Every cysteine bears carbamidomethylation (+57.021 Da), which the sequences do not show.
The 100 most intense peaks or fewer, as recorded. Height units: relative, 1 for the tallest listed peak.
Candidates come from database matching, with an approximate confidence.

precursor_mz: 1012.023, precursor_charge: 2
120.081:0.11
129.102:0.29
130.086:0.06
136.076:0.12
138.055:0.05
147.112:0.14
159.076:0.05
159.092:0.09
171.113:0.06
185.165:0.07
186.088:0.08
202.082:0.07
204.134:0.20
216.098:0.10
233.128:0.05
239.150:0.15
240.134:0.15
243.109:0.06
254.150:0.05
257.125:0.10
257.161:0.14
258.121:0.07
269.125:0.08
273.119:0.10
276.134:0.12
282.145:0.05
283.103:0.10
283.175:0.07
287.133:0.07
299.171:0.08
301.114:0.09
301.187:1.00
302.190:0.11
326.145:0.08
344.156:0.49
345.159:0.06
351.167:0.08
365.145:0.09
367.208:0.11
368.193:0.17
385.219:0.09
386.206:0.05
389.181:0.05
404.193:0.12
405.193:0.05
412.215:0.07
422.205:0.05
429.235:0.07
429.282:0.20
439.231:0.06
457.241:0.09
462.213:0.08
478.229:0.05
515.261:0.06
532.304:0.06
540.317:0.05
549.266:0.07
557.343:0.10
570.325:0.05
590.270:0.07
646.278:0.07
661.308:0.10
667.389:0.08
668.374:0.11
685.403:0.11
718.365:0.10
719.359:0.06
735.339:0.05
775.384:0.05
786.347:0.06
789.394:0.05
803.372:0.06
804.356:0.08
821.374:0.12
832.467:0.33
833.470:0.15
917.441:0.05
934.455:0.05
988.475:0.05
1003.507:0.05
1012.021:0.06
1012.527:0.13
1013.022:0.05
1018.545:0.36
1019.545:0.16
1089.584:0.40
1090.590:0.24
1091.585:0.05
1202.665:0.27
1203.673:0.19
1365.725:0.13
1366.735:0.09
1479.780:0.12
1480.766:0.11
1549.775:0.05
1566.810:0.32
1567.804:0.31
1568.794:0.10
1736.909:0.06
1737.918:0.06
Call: ASQGISNYLAWFQQKPGK - 0.99
Mods: none
Elemental formula: C93H139N25O26
Share of listed intensity explained: 80%
Bonds covered: 16 of 17
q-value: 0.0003
Protein match: Immunoglobulin kappa variable 1-16 (IGKV1-16, P04430)
Residues: 47-64
Taxon: Homo sapiens
Observed mass: 2022.031 Da
Order taken from the database: A1-S2
Peaks accounted for:
mz,ion
120.08,immonium F
129.10,y(1)-H2O
130.09,y(1)-NH3
136.08,immonium Y
147.11,y(1)
159.08,b(2)
159.09,immonium W
171.11,internal GI
186.09,internal QG
202.08,internal SN
204.13,y(2)
216.10,internal SQ
257.13,internal QQ
257.16,internal QK
269.13,b(3)-H2O
273.12,internal SQG
276.13,internal FQ
283.18,y(3)-H2O
287.13,b(3)
299.17,internal QGI
301.19,y(3)
302.19,y(3) isotope
326.15,b(4)-H2O
344.16,b(4)
345.16,b(4) isotope
365.15,internal SNY
385.22,internal QQK
386.21,internal SQGI
404.19,internal FQQ
405.19,internal AWF
429.28,y(4)
439.23,b(5)-H2O
457.24,b(5)
462.21,internal WFQ
478.23,internal ISNY
540.32,y(5)-NH3
557.34,y(5)
590.27,internal WFQQ
668.37,y(6)-NH3
685.40,y(6)
775.38,y(13)-NH3 2+
803.37,b(8)-H2O
804.36,b(8)-NH3
821.37,b(8)
832.47,y(7)
833.47,y(7) isotope
917.44,b(9)-NH3
934.46,b(9)
988.48,b(10)-NH3
1003.51,p-NH3 2+
1012.02,p 2+
1012.53,p 2+ isotope
1013.02,p 2+ 2nd isotope
1018.55,y(8)
1019.55,y(8) isotope
1089.58,y(9)
1090.59,y(9) isotope
1091.59,y(9) 2nd isotope
1202.67,y(10)
1203.67,y(10) isotope
1365.73,y(11)
1366.74,y(11) isotope
1479.78,y(12)
1549.78,y(13)-NH3
1566.81,y(13)
1567.80,y(13) isotope
1568.79,y(13) 2nd isotope
1736.91,y(15)
1737.92,y(15) isotope

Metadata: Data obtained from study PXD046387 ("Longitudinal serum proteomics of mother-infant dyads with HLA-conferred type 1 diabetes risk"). Sample source (organism): Homo sapiens. Conditions of this sample: material: cord blood serum; clinical group: HLA-conferred type 1 diabetes risk; time: birth. Protease: trypsin. MS instrument: Q Exactive HF | fragmentation: HCD.